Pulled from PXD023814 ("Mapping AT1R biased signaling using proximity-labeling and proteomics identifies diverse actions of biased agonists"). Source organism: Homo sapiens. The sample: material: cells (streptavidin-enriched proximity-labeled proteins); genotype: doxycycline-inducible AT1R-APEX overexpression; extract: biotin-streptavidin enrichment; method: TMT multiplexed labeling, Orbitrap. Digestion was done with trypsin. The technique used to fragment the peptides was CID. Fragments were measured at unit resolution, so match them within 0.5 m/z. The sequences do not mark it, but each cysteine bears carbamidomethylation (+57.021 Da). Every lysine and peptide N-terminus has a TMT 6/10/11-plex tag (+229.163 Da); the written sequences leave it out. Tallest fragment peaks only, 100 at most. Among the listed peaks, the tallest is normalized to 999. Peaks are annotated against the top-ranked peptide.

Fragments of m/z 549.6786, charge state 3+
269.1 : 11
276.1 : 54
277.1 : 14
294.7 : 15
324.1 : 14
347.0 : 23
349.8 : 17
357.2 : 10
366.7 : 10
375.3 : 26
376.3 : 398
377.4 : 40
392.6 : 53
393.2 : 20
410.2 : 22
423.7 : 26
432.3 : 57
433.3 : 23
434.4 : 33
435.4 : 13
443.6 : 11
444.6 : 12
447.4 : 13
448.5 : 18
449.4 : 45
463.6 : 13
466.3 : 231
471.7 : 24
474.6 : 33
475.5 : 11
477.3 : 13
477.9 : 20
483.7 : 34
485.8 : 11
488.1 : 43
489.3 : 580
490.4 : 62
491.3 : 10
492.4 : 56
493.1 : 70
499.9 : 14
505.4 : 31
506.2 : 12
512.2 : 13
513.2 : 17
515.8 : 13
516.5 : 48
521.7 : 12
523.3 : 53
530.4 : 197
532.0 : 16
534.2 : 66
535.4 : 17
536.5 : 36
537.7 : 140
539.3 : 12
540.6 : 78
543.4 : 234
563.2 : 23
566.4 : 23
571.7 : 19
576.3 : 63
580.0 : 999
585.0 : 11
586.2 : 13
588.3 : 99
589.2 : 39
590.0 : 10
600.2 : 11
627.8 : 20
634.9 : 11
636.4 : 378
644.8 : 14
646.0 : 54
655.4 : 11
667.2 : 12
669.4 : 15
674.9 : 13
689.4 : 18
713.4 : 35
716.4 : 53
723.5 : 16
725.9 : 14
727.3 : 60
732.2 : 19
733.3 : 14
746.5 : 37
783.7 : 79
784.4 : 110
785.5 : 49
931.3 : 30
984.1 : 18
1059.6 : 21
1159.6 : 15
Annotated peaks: 376.3 = y1, 377.4 = y1 isotope, 432.3 = y5 2+, 466.3 = b6 2+, 489.3 = y2, 490.4 = y2 isotope, 530.4 = b7 2+, 580.0 = b8 2+, 588.3 = y3, 589.2 = y3 isotope, 636.4 = b9 2+, 713.4 = b4, 784.4 = b5, 785.5 = b5 isotope, 1059.6 = b7
What it could be:
1. QELLAFQVLK | confident, 99%
Precursor error: -2.0 ppm
Bond coverage: 6 of 9
Protein match: Phosphatidylinositol 4-kinase beta (PI4KB, Q9UBF8)
Organism: Homo sapiens